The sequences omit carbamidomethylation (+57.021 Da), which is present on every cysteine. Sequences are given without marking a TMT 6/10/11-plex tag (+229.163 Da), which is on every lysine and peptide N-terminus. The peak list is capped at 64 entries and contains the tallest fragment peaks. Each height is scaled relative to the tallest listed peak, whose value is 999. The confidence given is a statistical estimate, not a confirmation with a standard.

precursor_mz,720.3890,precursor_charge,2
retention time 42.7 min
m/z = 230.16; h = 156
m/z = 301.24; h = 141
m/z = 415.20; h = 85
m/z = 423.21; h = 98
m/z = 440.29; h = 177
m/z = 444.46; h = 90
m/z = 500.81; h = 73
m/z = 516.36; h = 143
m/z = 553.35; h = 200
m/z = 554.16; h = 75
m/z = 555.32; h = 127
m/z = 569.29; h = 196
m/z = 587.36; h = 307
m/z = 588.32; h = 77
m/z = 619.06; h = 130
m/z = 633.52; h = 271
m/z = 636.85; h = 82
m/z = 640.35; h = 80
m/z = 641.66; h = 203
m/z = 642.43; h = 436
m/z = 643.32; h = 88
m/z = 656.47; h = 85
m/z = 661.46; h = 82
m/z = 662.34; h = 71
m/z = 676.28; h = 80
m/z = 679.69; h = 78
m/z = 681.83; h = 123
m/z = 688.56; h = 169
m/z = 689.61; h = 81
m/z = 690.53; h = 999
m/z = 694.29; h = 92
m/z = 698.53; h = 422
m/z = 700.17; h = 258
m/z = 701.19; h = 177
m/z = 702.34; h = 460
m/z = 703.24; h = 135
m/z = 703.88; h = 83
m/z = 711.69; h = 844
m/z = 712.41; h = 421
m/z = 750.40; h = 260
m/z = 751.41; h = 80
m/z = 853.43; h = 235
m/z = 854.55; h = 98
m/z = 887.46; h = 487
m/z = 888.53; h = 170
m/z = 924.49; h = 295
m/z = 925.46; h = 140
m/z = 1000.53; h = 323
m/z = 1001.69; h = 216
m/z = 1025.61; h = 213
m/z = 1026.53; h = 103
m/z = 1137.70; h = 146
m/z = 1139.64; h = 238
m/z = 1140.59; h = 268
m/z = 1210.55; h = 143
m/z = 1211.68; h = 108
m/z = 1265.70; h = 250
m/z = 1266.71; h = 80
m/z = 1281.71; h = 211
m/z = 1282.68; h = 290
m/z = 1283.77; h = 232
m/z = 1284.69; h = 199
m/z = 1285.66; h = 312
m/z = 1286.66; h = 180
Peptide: ANTAYHLHQR (prob. 99%)
Modified residues: only the fixed ones; Formula: C60[13C]4H99N20[15N]O17; Calculated mass: 1438.7632 Da; Bonds covered: 9 of 9; Protein match: Erbin (ERBIN, Q96RT1); Organism: Homo sapiens; Precursor neutral mass: 1438.763 Da; Residues whose order the peaks leave open: none
Assignments:
b1: 301.24
b2: 415.20
y3-NH3: 423.21
y3: 440.29
b7++: 500.81
b3: 516.36
y4: 553.35
y4 iso1: 554.16
b4-H2O or b8++: 569.29
b4: 587.36
b4 iso1: 588.32
b9++: 633.52
y5: 690.53
prec-H2O++: 711.69
b5: 750.40
b5 iso1: 751.41
y6: 853.43
y6 iso1: 854.55
b6: 887.46
b6 iso1: 888.53
y7: 924.49
y7 iso1: 925.46
b7: 1000.53
b7 iso1: 1001.69
y8: 1025.61
y8 iso1: 1026.53
b8: 1137.70
y9: 1139.64
b9: 1265.70
b9 iso1: 1266.71

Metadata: Species sampled: Homo sapiens. Proximity-labeling proteomics compared the interaction partners of the closely related G protein subunits Gαi1 and Gαi2 to explain why Gαi1 engages targets such as PDZ-RhoGEF more strongly. Labeled proteins were digested on bead, multiplexed with TMT 11-plex and fractionated, so each run mixes all conditions. Digested with trypsin. Acquisition details: instrument Orbitrap Fusion, fragmentation CID. MS2 resolution: low (0.5 m/z tolerance).